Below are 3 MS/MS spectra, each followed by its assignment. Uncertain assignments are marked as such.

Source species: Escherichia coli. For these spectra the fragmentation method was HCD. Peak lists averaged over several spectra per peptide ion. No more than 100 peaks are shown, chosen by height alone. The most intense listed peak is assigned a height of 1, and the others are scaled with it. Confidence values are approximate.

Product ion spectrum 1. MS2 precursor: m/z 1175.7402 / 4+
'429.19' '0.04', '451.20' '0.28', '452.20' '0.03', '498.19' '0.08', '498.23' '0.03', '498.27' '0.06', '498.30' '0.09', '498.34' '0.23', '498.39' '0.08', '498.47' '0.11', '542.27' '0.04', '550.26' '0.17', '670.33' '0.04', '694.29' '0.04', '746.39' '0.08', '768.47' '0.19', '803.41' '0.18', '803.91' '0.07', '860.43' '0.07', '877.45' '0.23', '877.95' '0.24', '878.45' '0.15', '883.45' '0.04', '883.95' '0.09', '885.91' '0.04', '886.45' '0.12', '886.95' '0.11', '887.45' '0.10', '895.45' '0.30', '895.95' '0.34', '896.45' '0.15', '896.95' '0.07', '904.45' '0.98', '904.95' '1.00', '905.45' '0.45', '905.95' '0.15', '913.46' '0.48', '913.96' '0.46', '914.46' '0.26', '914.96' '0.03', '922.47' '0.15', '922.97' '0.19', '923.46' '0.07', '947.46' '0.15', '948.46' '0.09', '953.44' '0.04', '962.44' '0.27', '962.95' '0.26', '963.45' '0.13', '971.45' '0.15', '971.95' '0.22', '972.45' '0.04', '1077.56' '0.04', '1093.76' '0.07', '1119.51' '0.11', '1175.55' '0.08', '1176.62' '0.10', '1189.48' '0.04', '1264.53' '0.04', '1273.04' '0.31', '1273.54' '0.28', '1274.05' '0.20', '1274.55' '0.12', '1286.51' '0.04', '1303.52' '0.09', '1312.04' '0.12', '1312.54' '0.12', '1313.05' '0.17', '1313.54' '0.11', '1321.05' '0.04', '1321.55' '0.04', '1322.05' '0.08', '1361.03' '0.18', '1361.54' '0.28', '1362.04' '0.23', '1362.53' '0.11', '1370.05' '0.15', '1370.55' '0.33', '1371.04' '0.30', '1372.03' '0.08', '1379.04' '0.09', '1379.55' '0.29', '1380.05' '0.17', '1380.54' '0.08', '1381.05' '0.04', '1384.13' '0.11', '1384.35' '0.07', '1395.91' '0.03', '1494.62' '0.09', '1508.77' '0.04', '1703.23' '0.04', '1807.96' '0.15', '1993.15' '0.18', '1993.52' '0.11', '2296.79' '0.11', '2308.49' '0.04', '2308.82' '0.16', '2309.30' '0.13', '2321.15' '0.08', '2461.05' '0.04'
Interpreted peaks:
m/z 451.20: y4
m/z 452.20: y4 M+1
m/z 550.26: y5
m/z 746.39: y7
m/z 803.41: y8
m/z 860.43: y9
m/z 947.46: y10
m/z 948.46: y10 M+1
m/z 1119.51: y12
m/z 1273.04: y25^2
m/z 1273.54: y25^2 M+1
m/z 1274.05: y25^2 M+2
m/z 1274.55: y25^2 M+3
m/z 1494.62: y15
Candidate: LSDSSC[Carbamidomethyl]KSAY[Phospho]PGQITSN[Deamidated]MFC[Carbamidomethyl]AGYLEGGKDSC[Carbamidomethyl]QGDSGGPVVC[Carbamidomethyl]SGK (confidence 35%) / LSDSSC[Carbamidomethyl]KSAYPGQITS[Phospho]N[Deamidated]MFC[Carbamidomethyl]AGYLEGGKDSC[Carbamidomethyl]QGDSGGPVVC[Carbamidomethyl]SGK (confidence 10%) / LSDSSC[Carbamidomethyl]KSAYPGQIT[Phospho]SN[Deamidated]MFC[Carbamidomethyl]AGYLEGGKDSC[Carbamidomethyl]QGDSGGPVVC[Carbamidomethyl]SGK (confidence 5%)
Same sequence; the site is what is uncertain.

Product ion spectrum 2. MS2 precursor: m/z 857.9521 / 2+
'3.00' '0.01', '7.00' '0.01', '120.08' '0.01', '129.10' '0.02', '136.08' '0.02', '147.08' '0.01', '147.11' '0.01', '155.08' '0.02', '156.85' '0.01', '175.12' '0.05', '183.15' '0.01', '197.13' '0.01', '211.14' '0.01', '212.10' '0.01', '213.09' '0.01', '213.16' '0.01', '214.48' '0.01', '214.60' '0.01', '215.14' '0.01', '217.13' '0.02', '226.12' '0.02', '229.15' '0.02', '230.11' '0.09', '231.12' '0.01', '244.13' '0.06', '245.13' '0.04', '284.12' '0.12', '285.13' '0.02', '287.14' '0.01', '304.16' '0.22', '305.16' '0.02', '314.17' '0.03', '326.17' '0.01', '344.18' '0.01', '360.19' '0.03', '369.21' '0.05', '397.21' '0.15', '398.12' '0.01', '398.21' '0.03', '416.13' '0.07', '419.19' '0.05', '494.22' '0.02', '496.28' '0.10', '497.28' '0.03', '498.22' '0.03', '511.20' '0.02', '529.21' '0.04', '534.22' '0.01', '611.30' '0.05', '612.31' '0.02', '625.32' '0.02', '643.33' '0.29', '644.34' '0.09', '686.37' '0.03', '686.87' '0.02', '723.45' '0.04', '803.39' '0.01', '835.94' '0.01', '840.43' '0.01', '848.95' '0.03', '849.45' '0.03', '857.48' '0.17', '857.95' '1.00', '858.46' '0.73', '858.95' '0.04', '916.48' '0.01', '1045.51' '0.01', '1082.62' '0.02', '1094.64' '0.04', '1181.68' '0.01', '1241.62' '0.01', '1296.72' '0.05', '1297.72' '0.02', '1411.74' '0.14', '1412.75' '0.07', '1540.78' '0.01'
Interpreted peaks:
m/z 175.12: y1
m/z 197.13: b2-H2O
m/z 215.14: b2
m/z 287.14: y2-NH3
m/z 304.16: y2
m/z 305.16: y2 M+1
m/z 326.17: b3-H2O
m/z 344.18: b3
m/z 419.19: y3
m/z 496.28: b5-H2O
m/z 497.28: b5-H2O M+1
m/z 534.22: y4
m/z 686.37: y12^2
m/z 686.87: y12^2 M+1
m/z 803.39: y7
m/z 848.95: precursor-H2O^2
m/z 849.45: precursor-H2O^2 M+1
m/z 857.95: precursor^2
m/z 858.46: precursor^2 M+1
m/z 858.95: precursor^2 M+2
m/z 916.48: y8
m/z 1045.51: y9
m/z 1082.62: b10
m/z 1181.68: b11
m/z 1241.62: y11-NH3
m/z 1296.72: b12
m/z 1297.72: b12 M+1
m/z 1411.74: b13
m/z 1412.75: b13 M+1
m/z 1540.78: b14
Candidate: LTEIGRELGLVDDER (confidence 99%)
Elemental formula: C72H123N21O27
Cleavages seen: 10 of 14
Source protein: tRNA uridine 5-carboxymethylaminomethyl modification enzyme MnmG (mnmG, P0A6U3)
Organism: Escherichia coli

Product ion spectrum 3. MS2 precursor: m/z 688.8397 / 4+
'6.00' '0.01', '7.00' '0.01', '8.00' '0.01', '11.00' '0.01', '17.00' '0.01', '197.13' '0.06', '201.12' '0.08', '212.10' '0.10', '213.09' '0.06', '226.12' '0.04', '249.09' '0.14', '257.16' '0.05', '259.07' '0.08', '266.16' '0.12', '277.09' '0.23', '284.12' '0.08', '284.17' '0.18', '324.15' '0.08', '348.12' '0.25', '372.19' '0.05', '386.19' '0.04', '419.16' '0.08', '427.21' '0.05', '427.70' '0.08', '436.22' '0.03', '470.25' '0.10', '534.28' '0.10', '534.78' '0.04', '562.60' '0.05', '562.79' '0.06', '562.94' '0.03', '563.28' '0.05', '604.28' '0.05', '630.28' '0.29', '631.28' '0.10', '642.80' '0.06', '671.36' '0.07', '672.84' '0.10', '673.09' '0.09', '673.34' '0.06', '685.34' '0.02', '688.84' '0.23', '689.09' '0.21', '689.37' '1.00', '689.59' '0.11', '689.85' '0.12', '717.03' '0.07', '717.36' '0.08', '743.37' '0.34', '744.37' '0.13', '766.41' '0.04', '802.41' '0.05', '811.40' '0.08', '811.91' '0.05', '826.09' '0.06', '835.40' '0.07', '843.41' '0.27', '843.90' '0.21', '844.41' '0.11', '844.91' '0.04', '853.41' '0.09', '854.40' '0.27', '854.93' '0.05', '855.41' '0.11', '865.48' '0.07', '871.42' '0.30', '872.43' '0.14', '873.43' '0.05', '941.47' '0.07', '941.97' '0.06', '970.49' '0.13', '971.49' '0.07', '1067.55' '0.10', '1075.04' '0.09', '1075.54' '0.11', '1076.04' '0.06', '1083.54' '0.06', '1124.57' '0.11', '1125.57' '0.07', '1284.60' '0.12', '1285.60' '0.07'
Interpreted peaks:
m/z 197.13: internal PV
m/z 213.09: b2-CH4SO
m/z 249.09: a2
m/z 257.16: internal AGK
m/z 259.07: b2-H2O
m/z 266.16: y2-H2O
m/z 277.09: b2
m/z 284.12: b3-CH4SO
m/z 284.17: y2
m/z 324.15: internal WH
m/z 348.12: b3
m/z 372.19: y5^2
m/z 419.16: b4
m/z 427.70: y6-NH3^2
m/z 436.22: y6^2
m/z 470.25: y3
m/z 534.28: y8^2
m/z 534.78: y8^2 M+1
m/z 562.60: b16^3
m/z 562.79: y9^2
m/z 562.94: b16^3 M+1
m/z 563.28: b16^3 M+2
m/z 604.28: b6
m/z 630.28: y4
m/z 631.28: y4 M+1
m/z 642.80: y10^2
m/z 672.84: precursor-CH4SO^4
m/z 673.09: precursor-CH4SO^4 M+1
m/z 673.34: precursor-CH4SO^4 M+2
m/z 685.34: b13^2
m/z 688.84: precursor^4
m/z 689.09: precursor^4 M+1
m/z 717.03: y18^3
m/z 717.36: y18^3 M+1
m/z 743.37: y5
m/z 744.37: y5 M+1
m/z 826.09: y22^3
m/z 843.41: b16^2
m/z 843.90: b16^2 M+1
m/z 844.41: b16^2 M+2
m/z 844.91: b16^2 M+3
m/z 854.40: y6-NH3
m/z 854.93: y14^2
m/z 855.41: y6-NH3 M+1
m/z 871.42: y6
m/z 872.43: y6 M+1
m/z 873.43: y6 M+2
m/z 941.47: b18^2
m/z 941.97: b18^2 M+1
m/z 970.49: y7
m/z 971.49: y7 M+1
m/z 1067.55: y8
m/z 1075.04: y18^2
m/z 1075.54: y18^2 M+1
m/z 1076.04: y18^2 M+2
m/z 1124.57: y9
m/z 1125.57: y9 M+1
m/z 1284.60: y10
m/z 1285.60: y10 M+1
Candidate: M[Oxidation]EAAGKPTNKPN[Deamidated]LVC[Carbamidomethyl]GPVQIC[Carbamidomethyl]WHK (confidence 70%) / M[Oxidation]EAAGKPTN[Deamidated]KPNLVC[Carbamidomethyl]GPVQIC[Carbamidomethyl]WHK (confidence 30%)
Same sequence; the site is what is uncertain.